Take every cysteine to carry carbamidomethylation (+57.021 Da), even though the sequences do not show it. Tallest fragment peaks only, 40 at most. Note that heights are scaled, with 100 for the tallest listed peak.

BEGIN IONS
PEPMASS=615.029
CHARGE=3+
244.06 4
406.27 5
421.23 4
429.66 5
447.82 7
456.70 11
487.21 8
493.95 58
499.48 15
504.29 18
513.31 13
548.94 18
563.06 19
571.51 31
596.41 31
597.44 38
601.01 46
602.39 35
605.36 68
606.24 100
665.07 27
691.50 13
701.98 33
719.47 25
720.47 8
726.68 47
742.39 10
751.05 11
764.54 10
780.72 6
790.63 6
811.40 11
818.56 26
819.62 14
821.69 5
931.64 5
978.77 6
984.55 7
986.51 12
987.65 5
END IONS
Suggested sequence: R[Label:13C(6)]EEK[Label:2H(4)]EETLVIPSTGIK[Label:2H(4)]
Certainty: high
Modified residues: a heavy SILAC label on R1, a SILAC label on K4 and a SILAC label on K16 | Molecular formula: C73[13C]6H129[2H]8N21O28 | Backbone bonds with an ion: 7 of 15 | Protein match: Protein LTV1 homolog (LTV1, Q96GA3) | Residues the ladder does not order: R1-E3, K4-E6, P11-G14, I15-K16
Ion assignments: y6 = 606.24; y8 = 818.56; y7 = 719.47; b9^2+ = 563.06; b8-18^2+ = 504.29; y8 isotope = 819.62; b8^2+ = 513.31; b7^2+ = 456.70; b6 = 811.40; y7 isotope = 720.47; b14^2+ = 790.63; y9 = 931.64; b6^2+ = 406.27; b3 = 421.23

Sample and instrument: This sample is of Homo sapiens origin. Experimental condition: strain: Flp-In T-REx 293; material: cells; time: 3 h induction. The proteins were cleaved with trypsin. Acquisition instrument: LTQ Orbitrap Elite. Low-resolution MS/MS; allow 0.5 m/z on fragment masses.